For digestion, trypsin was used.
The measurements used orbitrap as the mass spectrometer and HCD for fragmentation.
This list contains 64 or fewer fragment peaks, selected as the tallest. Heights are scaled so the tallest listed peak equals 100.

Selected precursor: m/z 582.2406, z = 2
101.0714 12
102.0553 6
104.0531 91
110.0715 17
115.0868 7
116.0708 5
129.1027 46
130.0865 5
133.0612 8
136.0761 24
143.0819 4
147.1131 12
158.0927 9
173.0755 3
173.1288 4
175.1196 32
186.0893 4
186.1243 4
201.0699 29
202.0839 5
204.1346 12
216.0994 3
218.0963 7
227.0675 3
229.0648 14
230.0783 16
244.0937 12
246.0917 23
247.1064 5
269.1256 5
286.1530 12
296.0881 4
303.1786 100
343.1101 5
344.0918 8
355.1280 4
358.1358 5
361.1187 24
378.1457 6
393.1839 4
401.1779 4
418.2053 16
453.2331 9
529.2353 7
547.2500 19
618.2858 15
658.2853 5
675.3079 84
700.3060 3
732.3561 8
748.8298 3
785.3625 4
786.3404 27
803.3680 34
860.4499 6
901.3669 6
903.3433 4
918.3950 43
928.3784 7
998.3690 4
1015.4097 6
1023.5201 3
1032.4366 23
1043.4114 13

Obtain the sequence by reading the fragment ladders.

Precursor m/z 582.2406 at 2+ works out to 1162.467 Da neutral mass.

y-ion series, C-terminus onward, starting at 19.018 (water plus a proton):
y1 175.1196: +156.1018 = R
y2 303.1786: +128.0590 = Q
y3 418.2053: +115.0267 = D
y4 547.2500: +129.0447 = E
y5 618.2858: +71.0358 = A
y6 675.3079: +57.0221 = G
y7 803.3680: +128.0601 = Q
y8 918.3950: +115.0270 = D
y9 1032.4366: +114.0416 = N
What is left from the last y ion to MH+: 131.04 = M

Take a proton (1.007) as the start and read the b series from the N-terminus:
b2 246.0917: +245.0844 = possibly M + N (order not shown)
b3 361.1187: +115.0270 = D

Sequence matched: MNDQGAEDQR (theoretical mass 1162.467 Da).

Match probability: 99%
Ion assignments: 101.0714: imm(Q), 102.0553: imm(E), 104.0531: imm(M), 158.0927: y1-NH3, 175.1196: y1, 186.0893: internal QG, 202.0839: internal ND-CO, 216.0994: internal DQ-CO, 218.0963: a2, 229.0648: b2-NH3, 230.0783: internal ND, 244.0937: internal DQ, 246.0917: b2, 286.1530: y2-NH3, 303.1786: y2, 343.1101: b3-H2O, 344.0918: b3-NH3, 358.1358: internal NDQ, 361.1187: b3, 393.1839: y7-H2O++, 401.1779: y3-NH3, 418.2053: y3, 529.2353: y4-H2O, 547.2500: y4, 618.2858: y5, 658.2853: y6-NH3, 675.3079: y6, 785.3625: y7-H2O, 786.3404: y7-NH3, 803.3680: y7, 901.3669: y8-NH3, 918.3950: y8, 1015.4097: y9-NH3, 1032.4366: y9